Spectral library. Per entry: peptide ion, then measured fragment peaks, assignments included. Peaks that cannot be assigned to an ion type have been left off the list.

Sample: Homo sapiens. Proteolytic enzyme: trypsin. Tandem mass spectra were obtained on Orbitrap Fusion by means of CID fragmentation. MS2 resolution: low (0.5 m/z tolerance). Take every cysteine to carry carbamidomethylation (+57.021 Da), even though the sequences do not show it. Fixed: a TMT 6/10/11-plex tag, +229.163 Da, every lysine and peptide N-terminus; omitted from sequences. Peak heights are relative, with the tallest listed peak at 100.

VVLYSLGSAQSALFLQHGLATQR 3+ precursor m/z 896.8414
645.38  100 y6
658.92  53 b11-18^2
678.05  23 y12^2
694.42  73 b12-18^2
703.34  19 b12^2
704.25  27 b4
759.97  45 b13^2
782.32  68 y7
791.57  21 b5
881.15  29 b15-18^2
904.55  20 b6
910.41  38 y8
1022.68  48 b17^2
1023.53  83 y9
1108.01  33 b19^2
1143.23  42 b20^2
1170.64  32 y10
1171.52  18 y10+i
1180.77  51 y22^2
1441.79  18 y13
Reliability: 0.99

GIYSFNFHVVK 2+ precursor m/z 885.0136
372.26  13 a2
376.23  57 y1
400.32  29 b2
475.29  83 y2
563.33  20 b3
574.37  42 y3
598.34  12 b8^2
647.85  10 b9^2
650.38  20 b4
685.53  10 y9^2
711.55  65 y4
797.33  24 b5
798.36  13 b5+i
858.40  43 y5
859.55  12 y5+i
876.33  64 precursor-18^2
911.47  42 b6
972.62  33 y6
1030.58  20 a7
1058.57  63 b7
1119.69  23 y7
1195.69  83 b8
1206.71  46 y8
1266.69  12 a9
1294.70  88 b9
1295.59  13 b9+i
1369.81  49 y9
1393.85  100 b10
1394.80  15 b10+i
Reliability: 0.99